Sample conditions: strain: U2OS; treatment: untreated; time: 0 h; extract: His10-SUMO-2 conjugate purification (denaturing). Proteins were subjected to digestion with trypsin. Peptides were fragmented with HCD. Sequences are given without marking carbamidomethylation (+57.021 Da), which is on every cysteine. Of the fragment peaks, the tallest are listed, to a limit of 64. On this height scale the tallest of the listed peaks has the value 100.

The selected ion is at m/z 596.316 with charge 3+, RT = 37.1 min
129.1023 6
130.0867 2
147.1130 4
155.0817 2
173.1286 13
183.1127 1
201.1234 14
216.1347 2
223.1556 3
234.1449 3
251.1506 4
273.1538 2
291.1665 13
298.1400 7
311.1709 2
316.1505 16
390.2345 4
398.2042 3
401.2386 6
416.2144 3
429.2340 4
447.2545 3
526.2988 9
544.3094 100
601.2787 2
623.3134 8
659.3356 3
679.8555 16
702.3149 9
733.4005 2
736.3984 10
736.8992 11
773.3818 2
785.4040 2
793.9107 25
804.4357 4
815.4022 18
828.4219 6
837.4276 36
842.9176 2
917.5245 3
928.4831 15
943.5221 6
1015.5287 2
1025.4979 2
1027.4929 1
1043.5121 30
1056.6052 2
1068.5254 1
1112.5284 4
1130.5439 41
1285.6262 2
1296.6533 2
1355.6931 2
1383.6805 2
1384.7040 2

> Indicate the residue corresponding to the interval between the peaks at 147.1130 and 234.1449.
The spacing of 87.0319 matches serine (S), whose residue mass is 87.0320.

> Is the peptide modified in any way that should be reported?
No.

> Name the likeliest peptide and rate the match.
  ISDIITRNTNDPGVGSK (99%)

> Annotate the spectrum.
147.1130 y1, 234.1449 y2, 291.1665 y3, 390.2345 y4, 447.2545 y5, 544.3094 y6, 659.3356 y7, 773.3818 y8, 623.3134 y12++, 679.8555 y13++, 736.3984 y14++, 793.9107 y15++, 837.4276 y16++, 201.1234 b2, 316.1505 b3, 429.2340 b4, 129.1023 y1-H2O, 130.0867 y1-NH3, 216.1347 y2-H2O, 273.1538 y3-H2O, 526.2988 y6-H2O, 785.4040 y15-NH3++, 828.4219 y16-H2O++, 183.1127 b2-H2O, 298.1400 b3-H2O, 173.1286 a2, 401.2386 a4, 155.0817 internal-PG, 311.1709 internal-PGVG, 398.2042 internal-PGVGS, 736.8992 y14++ isotope

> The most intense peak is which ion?
The signal at m/z 544.3094 corresponds to y6, namely the last 6 residues (PGVGSK), charge 1+.

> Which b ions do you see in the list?
b2, b3 and b4.